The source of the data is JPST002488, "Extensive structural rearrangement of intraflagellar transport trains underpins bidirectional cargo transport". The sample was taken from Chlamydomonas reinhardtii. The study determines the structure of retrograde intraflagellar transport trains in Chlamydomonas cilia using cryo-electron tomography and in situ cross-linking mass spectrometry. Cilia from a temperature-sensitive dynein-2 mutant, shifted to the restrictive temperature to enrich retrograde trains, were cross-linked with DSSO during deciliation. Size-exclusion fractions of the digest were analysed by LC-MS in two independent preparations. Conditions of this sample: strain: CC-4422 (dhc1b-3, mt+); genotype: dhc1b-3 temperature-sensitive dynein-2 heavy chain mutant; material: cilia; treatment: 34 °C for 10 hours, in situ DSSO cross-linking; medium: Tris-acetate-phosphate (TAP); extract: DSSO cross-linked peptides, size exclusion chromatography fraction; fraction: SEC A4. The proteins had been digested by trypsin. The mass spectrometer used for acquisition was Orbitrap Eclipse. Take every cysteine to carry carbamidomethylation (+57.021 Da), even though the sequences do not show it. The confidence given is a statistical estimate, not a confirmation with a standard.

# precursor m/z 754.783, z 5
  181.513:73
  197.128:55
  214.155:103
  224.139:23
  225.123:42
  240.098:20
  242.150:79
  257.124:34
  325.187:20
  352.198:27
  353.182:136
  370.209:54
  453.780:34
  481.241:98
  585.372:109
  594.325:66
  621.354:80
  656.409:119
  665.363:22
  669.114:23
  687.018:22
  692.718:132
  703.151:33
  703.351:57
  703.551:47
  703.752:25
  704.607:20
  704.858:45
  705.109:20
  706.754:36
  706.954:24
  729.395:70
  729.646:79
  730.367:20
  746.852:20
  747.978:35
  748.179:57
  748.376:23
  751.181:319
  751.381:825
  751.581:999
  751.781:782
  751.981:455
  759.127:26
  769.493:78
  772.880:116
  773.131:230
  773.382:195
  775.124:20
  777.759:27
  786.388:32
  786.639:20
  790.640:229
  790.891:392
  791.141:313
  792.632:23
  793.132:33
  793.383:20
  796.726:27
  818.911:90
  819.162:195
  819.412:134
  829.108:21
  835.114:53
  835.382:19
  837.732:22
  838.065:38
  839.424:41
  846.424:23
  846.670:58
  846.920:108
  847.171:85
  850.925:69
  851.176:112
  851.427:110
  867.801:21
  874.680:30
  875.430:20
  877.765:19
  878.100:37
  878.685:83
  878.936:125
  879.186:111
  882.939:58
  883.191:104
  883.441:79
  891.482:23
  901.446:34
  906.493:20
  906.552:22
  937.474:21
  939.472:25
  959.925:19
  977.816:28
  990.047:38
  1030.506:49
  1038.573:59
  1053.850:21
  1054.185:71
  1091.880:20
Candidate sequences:
- QLQQLAGTDLADKAEEDRASMAADFSTHLAPLLSR	strong
Modified residues: none
Elemental formula: C160H261N47O56S
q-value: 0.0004
Source protein: SET domain-containing protein (CHLRE_07g346418v5, A0A2K3DKY8)
Observed mass: 3768.879 Da
Fragment annotation:
214.155  a2
224.139  b2-H2O
225.123  b2-NH3
242.150  b2
352.198  b3-H2O
353.182  b3-NH3
370.209  b3
453.780  y8 2+
481.241  b4-NH3
585.372  y5
594.325  b5-NH3
621.354  y11 2+
656.409  y6
665.363  b6-NH3
687.018  y19 3+
751.181  p-H2O 5+
751.381  p-NH3 5+
751.581  p-NH3 5+ isotope
751.781  p-NH3 5+ 2nd isotope
751.981  p-NH3 5+ 3rd isotope
769.493  y7
796.726  y22 3+
839.424  y23 3+
877.765  y24 3+
878.100  y24 3+ isotope
901.446  y25 3+
906.552  y8
937.474  b9-H2O
1053.850  y30 3+
1054.185  y30 3+ isotope